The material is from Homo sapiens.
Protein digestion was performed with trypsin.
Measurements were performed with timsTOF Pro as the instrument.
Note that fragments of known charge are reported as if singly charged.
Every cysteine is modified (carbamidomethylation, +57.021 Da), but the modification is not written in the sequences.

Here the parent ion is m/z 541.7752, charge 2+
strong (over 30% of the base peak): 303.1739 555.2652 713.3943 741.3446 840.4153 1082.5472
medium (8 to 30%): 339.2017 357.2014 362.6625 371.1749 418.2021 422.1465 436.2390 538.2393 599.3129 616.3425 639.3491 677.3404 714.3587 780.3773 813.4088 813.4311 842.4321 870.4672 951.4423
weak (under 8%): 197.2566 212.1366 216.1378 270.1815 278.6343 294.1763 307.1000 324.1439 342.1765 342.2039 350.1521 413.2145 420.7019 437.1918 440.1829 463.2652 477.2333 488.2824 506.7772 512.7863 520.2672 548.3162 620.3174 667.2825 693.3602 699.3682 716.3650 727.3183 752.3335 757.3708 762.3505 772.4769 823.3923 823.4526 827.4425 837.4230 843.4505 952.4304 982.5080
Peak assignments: {"y2": 303.1739, "y3": 418.2021, "y4": 555.2652, "y5": 741.3446, "y5^2+": 371.1749, "y6": 840.4153, "y6^2+": 420.7019, "b3": 342.2039, "b6": 780.3773, "y4-17": 538.2393, "y5-17^2+": 362.6625, "y6-17": 823.3923, "y7-18": 951.4423, "y7-17": 952.4304, "b6-18": 762.3505, "precursor": 1082.5472, "internal WH": 324.1439}
Best candidate: LEVWHDQR
Confidence in the match: 0.90
Share of listed intensity explained: 58%; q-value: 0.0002; From protein: Soluble scavenger receptor cysteine-rich domain-containing protein SSC5D (SSC5D, A1L4H1); Organism: Homo sapiens